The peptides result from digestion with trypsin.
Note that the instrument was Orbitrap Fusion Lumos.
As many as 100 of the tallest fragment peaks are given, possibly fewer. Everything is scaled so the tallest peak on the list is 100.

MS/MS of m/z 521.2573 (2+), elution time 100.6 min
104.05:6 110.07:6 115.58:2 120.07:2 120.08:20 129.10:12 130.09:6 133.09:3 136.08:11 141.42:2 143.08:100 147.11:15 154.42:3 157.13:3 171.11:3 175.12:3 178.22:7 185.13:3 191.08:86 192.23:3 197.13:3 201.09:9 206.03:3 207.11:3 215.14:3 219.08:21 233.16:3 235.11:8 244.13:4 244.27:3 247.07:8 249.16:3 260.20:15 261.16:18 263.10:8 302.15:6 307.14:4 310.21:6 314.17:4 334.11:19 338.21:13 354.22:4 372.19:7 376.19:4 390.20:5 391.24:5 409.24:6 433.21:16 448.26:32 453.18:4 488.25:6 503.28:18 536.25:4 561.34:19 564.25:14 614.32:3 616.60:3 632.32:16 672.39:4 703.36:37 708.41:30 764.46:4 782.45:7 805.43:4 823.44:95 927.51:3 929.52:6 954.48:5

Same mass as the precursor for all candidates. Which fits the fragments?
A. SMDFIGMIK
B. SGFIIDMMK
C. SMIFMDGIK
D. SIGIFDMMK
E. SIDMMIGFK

The answer is A, SMDFIGMIK. Series b and y, matched ions: 10 for A, 2 for B, 5 for C, 2 for D and 2 for E.

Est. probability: 99%
Assigned peaks: immonium M (104.05), immonium F (120.08), y1-H2O (129.10), y1-NH3 (130.09), y1 (147.11), int. IG (171.11), a2 (191.08), b2 (219.08), int. DF-CO (235.11), int. MD (247.07), y2 (260.20), int. DF (263.10), int. IGM (302.15), b3 (334.11), int. DFI (376.19), y3 (391.24), int. DFIG (433.21), y4 (448.26), y5 (561.34), y6 (708.41), y7-H2O (805.43), y7 (823.44), y8 (954.48)